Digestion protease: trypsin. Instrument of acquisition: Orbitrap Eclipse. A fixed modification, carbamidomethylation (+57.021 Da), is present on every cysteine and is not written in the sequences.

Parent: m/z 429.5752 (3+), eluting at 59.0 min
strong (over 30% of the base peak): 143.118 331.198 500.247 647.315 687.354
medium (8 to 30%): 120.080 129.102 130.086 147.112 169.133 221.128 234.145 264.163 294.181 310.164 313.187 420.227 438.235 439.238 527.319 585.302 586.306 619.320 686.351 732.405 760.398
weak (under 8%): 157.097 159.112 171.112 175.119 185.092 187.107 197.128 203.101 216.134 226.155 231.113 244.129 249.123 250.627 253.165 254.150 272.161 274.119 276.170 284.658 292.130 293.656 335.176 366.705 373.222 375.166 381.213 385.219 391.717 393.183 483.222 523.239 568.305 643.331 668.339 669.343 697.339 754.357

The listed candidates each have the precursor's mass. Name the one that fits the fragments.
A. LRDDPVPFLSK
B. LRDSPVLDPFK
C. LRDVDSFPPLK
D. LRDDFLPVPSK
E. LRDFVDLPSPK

The peptide is LRDDFLPVPSK (D). The matched b and y ions number 5 for A, 3 for B, 3 for C, 10 for D and 3 for E.

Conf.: very strong, 99%
Matched peaks: immonium F 120.080 | y1-H2O 129.102 | y1-NH3 130.086 | y1 147.112 | y3-H2O^2 157.097 | internal PV-CO 169.133 | internal PS 185.092 | internal PV 197.128 | y2-H2O 216.134 | y2 234.145 | b4^2 250.627 | b2-NH3 253.165 | y5^2 264.163 | y3-H2O 313.187 | y3 331.198 | b3 385.219 | b7-H2O^2 420.227 | b4-NH3 483.222 | b4 500.247 | y5 527.319 | a5 619.320 | b5 647.315 | a6 732.405 | b6 760.398
Looks chimeric with: GLTFGSFK (2+), giving b2 171.112 | b3 272.161 | y2 294.181 | y3 381.213 | y4 438.235 | y5 585.302 | y6 686.351